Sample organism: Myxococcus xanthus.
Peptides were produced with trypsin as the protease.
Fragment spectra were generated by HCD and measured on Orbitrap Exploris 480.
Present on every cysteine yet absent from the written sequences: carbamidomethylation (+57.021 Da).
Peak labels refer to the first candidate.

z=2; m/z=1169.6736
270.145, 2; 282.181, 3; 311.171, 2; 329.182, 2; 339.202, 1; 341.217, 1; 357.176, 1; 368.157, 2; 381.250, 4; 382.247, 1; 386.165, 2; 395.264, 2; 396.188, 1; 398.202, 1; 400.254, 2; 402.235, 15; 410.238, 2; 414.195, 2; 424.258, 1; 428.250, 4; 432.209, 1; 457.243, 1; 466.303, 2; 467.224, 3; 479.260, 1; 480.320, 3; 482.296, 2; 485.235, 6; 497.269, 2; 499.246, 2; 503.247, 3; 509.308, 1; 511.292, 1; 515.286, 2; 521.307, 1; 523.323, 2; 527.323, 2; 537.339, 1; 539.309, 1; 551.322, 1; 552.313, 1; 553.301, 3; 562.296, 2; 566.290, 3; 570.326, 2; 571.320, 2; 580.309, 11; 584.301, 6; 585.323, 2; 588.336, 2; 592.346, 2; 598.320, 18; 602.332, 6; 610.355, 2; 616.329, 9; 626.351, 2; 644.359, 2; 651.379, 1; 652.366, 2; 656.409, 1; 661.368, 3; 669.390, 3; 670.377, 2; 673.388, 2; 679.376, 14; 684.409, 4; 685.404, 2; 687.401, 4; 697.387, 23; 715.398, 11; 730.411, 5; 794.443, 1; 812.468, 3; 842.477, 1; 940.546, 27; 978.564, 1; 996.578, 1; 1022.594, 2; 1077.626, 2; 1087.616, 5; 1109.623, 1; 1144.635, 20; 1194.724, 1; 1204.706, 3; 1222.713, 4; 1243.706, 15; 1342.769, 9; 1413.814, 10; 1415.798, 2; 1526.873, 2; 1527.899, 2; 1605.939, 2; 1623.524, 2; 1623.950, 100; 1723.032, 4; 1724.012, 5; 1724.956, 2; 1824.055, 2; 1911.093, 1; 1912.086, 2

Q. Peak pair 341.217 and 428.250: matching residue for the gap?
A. The interval measures 87.033 and matches serine (S), residue mass 87.032.

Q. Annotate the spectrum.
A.
- 402.24: y4
- 673.39: y7 +ASL
- 730.41: y8 +G
- 940.55: y10 +PL
- 1087.62: y11 +F
- 1144.64: y12 +G
- 1243.71: y13 +V
- 1342.77: y14 +V
- 1413.81: y15 +A
- 1623.95: y17 +PI
- 812.47: y17(2+)
- 1723.03: y18 +V
- 1911.09: y20 +ST
- 341.22: b4
- 428.25: b5 +S
- 515.29: b6 +S
- 616.33: b7 +T
- 715.40: b8 +V
- 996.58: b11 +PIA
- 1194.72: b13 +VV
- 585.32: y6-NH3
- 1605.94: y17-H2O
- 410.24: b5-H2O
- 497.27: b6-H2O
- 598.32: b7-H2O
- 697.39: b8-H2O
- 794.44: b9-H2O
- 978.56: b11-H2O
- 1077.63: b12-H2O
- 400.25: a5
- 588.34: a7
- 687.40: a8
- 282.18: int(PIA)
- 329.18: int(LAGS)
- 339.20: int(PLGA)
- 381.25: int(VPIA)
- 480.32: int(PIAVV)
- 537.34: int(PIAVVG)
- 1912.09: y20 iso1

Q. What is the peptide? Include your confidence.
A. VLAGSSTVPIAVVGFPLGASLPSAK
Confidence: 0.99
Could also be: nothing close

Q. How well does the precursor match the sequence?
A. Calculation gives m/z 1169.6727, hence an error of +0.8 ppm.

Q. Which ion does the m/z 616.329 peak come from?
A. m/z: 616.329 | Ion: b7 | Description: the first 7 residues (VLAGSST), charge 1+

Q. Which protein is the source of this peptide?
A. Deoxyribose-phosphate aldolase (deoC, Q1D0G6), residues 56 to 80.